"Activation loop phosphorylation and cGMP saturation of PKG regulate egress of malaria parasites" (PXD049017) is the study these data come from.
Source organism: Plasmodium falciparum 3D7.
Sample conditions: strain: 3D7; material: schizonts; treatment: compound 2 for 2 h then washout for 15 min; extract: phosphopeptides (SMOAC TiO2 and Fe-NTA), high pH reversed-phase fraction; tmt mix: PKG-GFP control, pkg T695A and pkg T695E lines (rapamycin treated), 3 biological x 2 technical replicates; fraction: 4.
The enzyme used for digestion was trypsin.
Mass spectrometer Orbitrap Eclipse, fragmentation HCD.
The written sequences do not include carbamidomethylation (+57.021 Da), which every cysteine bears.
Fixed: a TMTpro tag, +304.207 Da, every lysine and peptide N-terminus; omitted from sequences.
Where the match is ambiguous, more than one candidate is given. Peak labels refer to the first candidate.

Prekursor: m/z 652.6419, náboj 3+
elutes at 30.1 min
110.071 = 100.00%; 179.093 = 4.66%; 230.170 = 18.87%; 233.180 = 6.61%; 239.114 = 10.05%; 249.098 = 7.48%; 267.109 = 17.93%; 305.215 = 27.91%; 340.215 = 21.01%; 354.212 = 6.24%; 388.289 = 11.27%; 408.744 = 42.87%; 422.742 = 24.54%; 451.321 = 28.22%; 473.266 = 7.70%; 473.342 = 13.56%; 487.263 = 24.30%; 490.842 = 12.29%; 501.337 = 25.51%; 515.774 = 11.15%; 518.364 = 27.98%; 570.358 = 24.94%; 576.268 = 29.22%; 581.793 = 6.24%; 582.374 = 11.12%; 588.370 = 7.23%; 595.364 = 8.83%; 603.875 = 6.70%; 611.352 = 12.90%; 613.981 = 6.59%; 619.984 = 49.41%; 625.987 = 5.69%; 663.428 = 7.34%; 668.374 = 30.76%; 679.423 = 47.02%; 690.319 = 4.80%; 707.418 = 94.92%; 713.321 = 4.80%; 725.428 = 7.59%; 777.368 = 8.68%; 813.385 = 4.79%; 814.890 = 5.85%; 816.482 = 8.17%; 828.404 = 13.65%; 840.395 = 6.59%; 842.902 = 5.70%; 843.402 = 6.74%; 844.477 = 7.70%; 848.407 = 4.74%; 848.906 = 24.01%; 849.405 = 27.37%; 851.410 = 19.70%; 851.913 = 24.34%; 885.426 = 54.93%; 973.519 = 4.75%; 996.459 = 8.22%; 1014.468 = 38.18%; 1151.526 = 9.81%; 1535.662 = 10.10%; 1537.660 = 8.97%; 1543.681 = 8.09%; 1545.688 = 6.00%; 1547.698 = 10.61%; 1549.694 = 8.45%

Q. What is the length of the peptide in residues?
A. 11 residues in total.

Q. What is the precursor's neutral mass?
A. With 1.00728 as the proton mass, (m/z − 1.00728) × 3 = 1954.904 Da.

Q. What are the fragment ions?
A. 451.321 [y1] | 611.352 [y2] | 668.374 [y3] | 828.404 [y4] | 885.426 [y5] | 1014.468 [y6] | 1151.526 [y7] | 576.268 [y7++] | 501.337 [b2] | 996.459 [y6-H2O] | 570.358 [b3-H3PO4] | 707.418 [b4-H3PO4] | 354.212 [b4-H3PO4++] | 844.477 [b5-H3PO4] | 422.742 [b5-H3PO4++] | 973.519 [b6-H3PO4] | 487.263 [b6-H3PO4++] | 515.774 [b7-H3PO4++] | 473.342 [a2] | 619.984 [prec-H3PO4+++] | 239.114 [int. HE-CO] | 249.098 [int. HE-H2O] | 267.109 [int. HE] | 110.071 [immonium H] | 305.215 [intact tag]

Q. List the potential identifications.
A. PVS(+79.97)HHEGCGCK
Match probability: 0.99

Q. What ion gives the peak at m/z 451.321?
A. The signal at m/z 451.321 corresponds to y1, namely the last residue (K), charge 1+.